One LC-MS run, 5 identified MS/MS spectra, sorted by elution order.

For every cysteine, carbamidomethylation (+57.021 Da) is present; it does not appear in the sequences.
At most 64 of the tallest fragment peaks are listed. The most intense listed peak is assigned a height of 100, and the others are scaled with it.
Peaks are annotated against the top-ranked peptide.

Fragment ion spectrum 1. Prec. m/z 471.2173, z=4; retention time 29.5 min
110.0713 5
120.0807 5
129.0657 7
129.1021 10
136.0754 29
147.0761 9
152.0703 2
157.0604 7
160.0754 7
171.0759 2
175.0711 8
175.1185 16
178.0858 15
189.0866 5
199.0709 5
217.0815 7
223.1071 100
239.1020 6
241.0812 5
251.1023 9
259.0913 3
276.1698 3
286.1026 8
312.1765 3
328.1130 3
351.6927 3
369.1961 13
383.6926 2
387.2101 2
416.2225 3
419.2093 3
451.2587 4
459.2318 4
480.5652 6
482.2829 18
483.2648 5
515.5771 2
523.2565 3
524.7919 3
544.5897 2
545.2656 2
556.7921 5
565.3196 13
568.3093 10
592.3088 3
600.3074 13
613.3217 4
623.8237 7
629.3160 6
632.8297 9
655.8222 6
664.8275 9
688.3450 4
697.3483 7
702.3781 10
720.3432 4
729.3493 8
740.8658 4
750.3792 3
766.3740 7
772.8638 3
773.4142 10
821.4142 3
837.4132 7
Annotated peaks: 175.1185 is y1 +R, 312.1765 is y2 +H, 369.1961 is y3 +G, 482.2829 is y4 +L, 629.3160 is y5 +M[Oxidation], 766.3740 is y6 +H, 383.6926 is y6++, 837.4132 is y7 +A, 419.2093 is y7++, 556.7921 is y9++ +FK, 600.3074 is y10++ +S, 664.8275 is y11++ +E, 729.3493 is y12++ +E, 772.8638 is y13++ +S, 515.5771 is y13+++, 544.5897 is y14+++ +S, 251.1023 is b2 +SY, 565.3196 is y5-CH4SO, 702.3781 is y6-CH4SO, 351.6927 is y6-CH4SO++, 773.4142 is y7-CH4SO, 387.2101 is y7-CH4SO++, 524.7919 is y9-CH4SO++, 568.3093 is y10-CH4SO++, 632.8297 is y11-CH4SO++, 655.8222 is y11-H2O++, 697.3483 is y12-CH4SO++, 720.3432 is y12-H2O++, 740.8658 is y13-CH4SO++, 223.1071 is a2, 147.0761 is SS-CO internal, 157.0604 is SS-H2O internal, 175.0711 is SS internal, 189.0866 is SE-CO internal, 199.0709 is SE-H2O internal, 217.0815 is SE internal, 241.0812 is EE-H2O internal, 259.0913 is EE internal, 276.1698 is FK internal, 110.0713 is immonium H, 120.0807 is immonium F, 136.0754 is immonium Y
Top candidate: SYSSEESFKAHM[Oxidation]LGHR (prob. 99%)
Intensity explained: 78%

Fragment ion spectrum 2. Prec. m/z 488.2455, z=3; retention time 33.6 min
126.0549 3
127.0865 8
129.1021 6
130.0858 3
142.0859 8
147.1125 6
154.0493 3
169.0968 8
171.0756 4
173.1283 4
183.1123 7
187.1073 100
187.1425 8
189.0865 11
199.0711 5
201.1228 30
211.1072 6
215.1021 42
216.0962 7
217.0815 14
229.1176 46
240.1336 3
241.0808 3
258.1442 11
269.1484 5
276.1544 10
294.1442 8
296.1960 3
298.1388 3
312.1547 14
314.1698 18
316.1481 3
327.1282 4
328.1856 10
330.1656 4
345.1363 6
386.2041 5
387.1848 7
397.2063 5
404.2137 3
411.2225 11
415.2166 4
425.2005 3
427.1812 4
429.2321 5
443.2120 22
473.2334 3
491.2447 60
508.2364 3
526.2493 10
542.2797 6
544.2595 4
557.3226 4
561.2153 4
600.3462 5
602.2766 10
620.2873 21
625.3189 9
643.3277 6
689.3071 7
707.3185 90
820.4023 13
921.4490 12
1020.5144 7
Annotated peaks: 147.1125 is y1 +K, 276.1544 is y2 +E, 404.2137 is y3 +Q, 491.2447 is y4 +S, 620.2873 is y5 +E, 707.3185 is y6 +S, 820.4023 is y7 +I, 921.4490 is y8 +T, 1020.5144 is y9 +V, 215.1021 is b2 +DV, 314.1698 is b3 +V, 443.2120 is b4 +E, 542.2797 is b5 +V, 643.3277 is b6 +T, 129.1021 is y1-H2O, 130.0858 is y1-NH3, 258.1442 is y2-H2O, 386.2041 is y3-H2O, 387.1848 is y3-NH3, 473.2334 is y4-H2O, 602.2766 is y5-H2O, 689.3071 is y6-H2O, 425.2005 is b4-H2O, 625.3189 is b6-H2O, 187.1073 is a2, 415.2166 is a4, 173.1283 is VT-CO internal, 183.1123 is VT-H2O internal, 189.0865 is SE-CO internal, 199.0711 is SE-H2O internal, 201.1228 is VT internal, 211.1072 is VE-H2O internal, 216.0962 is SQ internal, 217.0815 is SE internal, 229.1176 is VE internal, 312.1547 is EVT-H2O internal, 328.1856 is VVE internal, 330.1656 is EVT internal, 429.2321 is VEVT internal
Top candidate: DVVEVTISESQEK (prob. 99%)
Intensity explained: 83%

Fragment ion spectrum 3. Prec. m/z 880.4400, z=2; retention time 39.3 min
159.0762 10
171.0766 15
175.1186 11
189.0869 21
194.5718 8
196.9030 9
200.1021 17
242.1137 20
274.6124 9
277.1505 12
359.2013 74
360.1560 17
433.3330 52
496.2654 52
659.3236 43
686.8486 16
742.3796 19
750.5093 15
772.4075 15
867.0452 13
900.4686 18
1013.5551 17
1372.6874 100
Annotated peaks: 175.1186 is y1 +R, 359.2013 is y3 +PS, 496.2654 is y4 +H, 659.3236 is y5 +Y, 772.4075 is y6 +I, 900.4686 is y7 +Q, 1013.5551 is y8 +L, 1372.6874 is y11 +PFD, 686.8486 is y11++, 189.0869 is b2 +TS, 742.3796 is y12-NH3++, 171.0766 is b2-H2O, 242.1137 is b3-H2O, 159.0762 is SA internal, 200.1021 is AQ internal, 360.1560 is PFD internal
Top candidate: TSAQPFDLQIYHPSR (prob. 99%)
Intensity explained: 80%

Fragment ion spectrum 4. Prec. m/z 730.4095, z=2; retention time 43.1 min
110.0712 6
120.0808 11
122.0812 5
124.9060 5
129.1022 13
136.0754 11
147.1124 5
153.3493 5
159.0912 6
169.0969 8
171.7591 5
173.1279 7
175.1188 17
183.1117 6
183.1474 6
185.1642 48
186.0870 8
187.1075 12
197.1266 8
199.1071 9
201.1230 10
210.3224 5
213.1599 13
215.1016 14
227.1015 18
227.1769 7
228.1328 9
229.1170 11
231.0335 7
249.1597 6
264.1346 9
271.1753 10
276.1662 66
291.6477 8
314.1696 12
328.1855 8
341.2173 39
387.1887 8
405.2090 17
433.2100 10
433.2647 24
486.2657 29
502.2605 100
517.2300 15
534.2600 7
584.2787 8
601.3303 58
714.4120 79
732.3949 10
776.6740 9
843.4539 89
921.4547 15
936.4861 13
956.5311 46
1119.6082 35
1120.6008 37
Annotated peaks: 175.1188 is y1 +R, 276.1662 is y2 +T, 405.2090 is y3 +E, 502.2605 is y4 +P, 601.3303 is y5 +V, 714.4120 is y6 +I, 843.4539 is y7 +E, 956.5311 is y8 +L, 1119.6082 is y9 +Y, 213.1599 is b2 +LV, 341.2173 is b3 +Q, 486.2657 is b4-H2O, 185.1642 is a2, 197.1266 is VP internal, 199.1071 is PE-CO internal, 227.1015 is PE internal, 228.1328 is VQ internal, 136.0754 is immonium Y
Top candidate: LVQYLEIVPETR (prob. 99%)
Intensity explained: 65%

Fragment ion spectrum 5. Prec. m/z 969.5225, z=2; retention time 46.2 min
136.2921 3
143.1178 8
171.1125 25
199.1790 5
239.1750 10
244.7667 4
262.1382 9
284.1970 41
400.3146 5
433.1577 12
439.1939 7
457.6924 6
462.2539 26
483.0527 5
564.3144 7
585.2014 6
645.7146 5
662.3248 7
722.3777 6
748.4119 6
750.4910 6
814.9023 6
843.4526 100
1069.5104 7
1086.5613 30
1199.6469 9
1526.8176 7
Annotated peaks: 262.1382 is y2 +DK, 462.2539 is y4 +TV, 843.4526 is y8, 1086.5613 is y10 +GW, 1199.6469 is y11 +L, 171.1125 is b2 +AV, 284.1970 is b3 +L, 1069.5104 is y10-NH3, 722.3777 is b7-NH3, 143.1178 is a2
Top candidate: AVLINNNLGWPNGLTVDK (prob. 90%)
Intensity explained: 71%

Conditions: The sample material stems from Homo sapiens. Protein cleavage by trypsin. Fragmentation method: HCD.